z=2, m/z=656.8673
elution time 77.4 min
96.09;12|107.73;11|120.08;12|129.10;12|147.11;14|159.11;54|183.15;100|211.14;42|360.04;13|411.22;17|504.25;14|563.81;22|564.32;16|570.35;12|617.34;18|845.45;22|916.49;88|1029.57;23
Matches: {"SVPLAEVLNGWK": 0.99}
Elemental formula: C61H97N15O17 | Mass error: +1.0 ppm | Matched intensity: 85% | Bonds covered: 7 of 11 | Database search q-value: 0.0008 | Source protein: Ribosome maturation protein SDO1/SBDS N-terminal domain-containing protein (ASPBRDRAFT_40953, A0A1L9UNG9) | Position in protein: 38-49 | Organism: Aspergillus brasiliensis | Precursor neutral mass: 1311.720 Da | Residues the ladder does not order: S1-V2, E6-V7, N9-W11
Identified fragments: 147.11 (y1); 504.25 (y4); 617.34 (y5); 845.45 (y7); 916.49 (y8); 1029.57 (y9); 563.81 (y10^2); 129.10 (y1-H2O); 159.11 (a2); 183.15 (int(PL-CO)); 211.14 (int(PL)); 411.22 (int(PLAE))

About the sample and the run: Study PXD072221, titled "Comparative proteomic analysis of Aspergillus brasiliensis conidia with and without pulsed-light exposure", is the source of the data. Sample organism: Aspergillus brasiliensis CBS 101740. The sample: strain: CBS 101740; material: conidia; treatment: pulsed light; dose: 1.24 J/cm2. Digestion of the proteins employed trypsin. Source instrument: Q Exactive HF.